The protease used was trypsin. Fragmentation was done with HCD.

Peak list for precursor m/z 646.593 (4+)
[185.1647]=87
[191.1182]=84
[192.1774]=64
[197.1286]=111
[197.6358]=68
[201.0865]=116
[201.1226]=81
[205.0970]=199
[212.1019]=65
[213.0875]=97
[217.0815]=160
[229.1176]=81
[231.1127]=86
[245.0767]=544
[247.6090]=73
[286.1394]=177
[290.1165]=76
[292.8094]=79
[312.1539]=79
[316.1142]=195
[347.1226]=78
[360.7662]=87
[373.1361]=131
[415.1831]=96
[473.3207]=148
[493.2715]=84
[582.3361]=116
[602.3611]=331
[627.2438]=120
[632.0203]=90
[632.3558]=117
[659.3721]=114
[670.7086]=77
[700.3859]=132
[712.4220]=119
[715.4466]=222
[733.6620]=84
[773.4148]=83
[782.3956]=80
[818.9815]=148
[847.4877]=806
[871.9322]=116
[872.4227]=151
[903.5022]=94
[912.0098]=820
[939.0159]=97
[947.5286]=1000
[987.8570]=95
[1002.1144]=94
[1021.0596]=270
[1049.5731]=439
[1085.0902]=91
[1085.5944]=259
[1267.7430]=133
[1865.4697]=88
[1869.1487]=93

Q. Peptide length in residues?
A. Length: 24 residues.

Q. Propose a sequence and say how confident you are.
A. AVDEAGFAEGNVRPVENLLEAVKR
Confidence: 99%

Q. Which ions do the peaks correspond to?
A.
| m/z | ion |
|---|---|
| 473.3207 | y4 |
| 602.3611 | y5 |
| 715.4466 | y6 |
| 1267.7430 | y11 |
| 712.4220 | y12 2+ |
| 818.9815 | y14 2+ |
| 847.4877 | y15 2+ |
| 912.0098 | y16 2+ |
| 947.5286 | y17 2+ |
| 632.0203 | y17 3+ |
| 1021.0596 | y18 2+ |
| 1049.5731 | y19 2+ |
| 1085.0902 | y20 2+ |
| 286.1394 | b3 |
| 415.1831 | b4 |
| 903.5022 | y16-NH3 2+ |
| 939.0159 | y17-NH3 2+ |
| 197.1286 | internal PV |
| 201.0865 | internal EA |
| 201.1226 | internal VE-CO |
| 205.0970 | internal GF |
| 217.0815 | internal DE-CO |
| 229.1176 | internal VE |
| 245.0767 | internal DE |
| 316.1142 | internal DEA |
| 373.1361 | internal DEAG |
| 632.3558 | y17 3+ isotope |

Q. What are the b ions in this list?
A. b3 and b4.

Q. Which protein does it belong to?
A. NAD-dependent epimerase/dehydratase family protein/3-beta hydroxysteroid dehydrogenase/isomerase family protein (CT1949, Q8KB45), residues 83 to 106.

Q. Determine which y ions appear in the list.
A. y4, y5, y6, y11, y12, y14, y15, y16, y17, y18, y19 and y20.

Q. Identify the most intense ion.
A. The signal at m/z 947.5286 is annotated y17 2+: the last 17 residues (AEGNVRPVENLLEAVKR), charge 2+.